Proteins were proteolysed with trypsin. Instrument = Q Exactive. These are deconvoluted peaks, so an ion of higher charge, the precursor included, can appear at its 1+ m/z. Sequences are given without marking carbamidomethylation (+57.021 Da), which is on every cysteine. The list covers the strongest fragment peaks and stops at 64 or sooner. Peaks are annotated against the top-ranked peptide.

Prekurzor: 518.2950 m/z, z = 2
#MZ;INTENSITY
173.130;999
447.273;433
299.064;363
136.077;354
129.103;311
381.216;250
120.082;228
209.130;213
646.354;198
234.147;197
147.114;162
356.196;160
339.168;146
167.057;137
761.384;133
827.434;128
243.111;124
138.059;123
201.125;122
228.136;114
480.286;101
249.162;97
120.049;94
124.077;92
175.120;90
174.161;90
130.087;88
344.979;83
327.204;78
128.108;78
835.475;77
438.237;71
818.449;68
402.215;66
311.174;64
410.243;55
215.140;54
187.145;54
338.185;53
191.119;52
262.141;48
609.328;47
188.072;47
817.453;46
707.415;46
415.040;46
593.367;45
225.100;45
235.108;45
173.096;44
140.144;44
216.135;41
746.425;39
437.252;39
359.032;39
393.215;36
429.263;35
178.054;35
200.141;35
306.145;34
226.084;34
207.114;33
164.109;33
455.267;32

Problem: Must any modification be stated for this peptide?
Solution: No, nothing to report.

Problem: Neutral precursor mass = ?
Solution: 1034.575 Da, calculated as (m/z − 1.00728) × 2.

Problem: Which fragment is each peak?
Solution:
y1 +K 147.114
y2 +S 234.147
y3 +F 381.216
y4 +V 480.286
y5 +L 593.367
y6 +N 707.415
y7 +Q 835.475
b2 +TV 201.125
y1-H2O 129.103
y1-NH3 130.087
y2-H2O 216.135
y7-NH3 818.449
b3-H2O 311.174
a2 173.130
int. NLV 327.204
int. QNL 356.196
int. VQNL 455.267
imm F 120.082

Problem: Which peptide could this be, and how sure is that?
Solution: TVQNLVFSK
Probability correct: 99%

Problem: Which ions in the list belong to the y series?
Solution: y1, y2, y3, y4, y5, y6 and y7.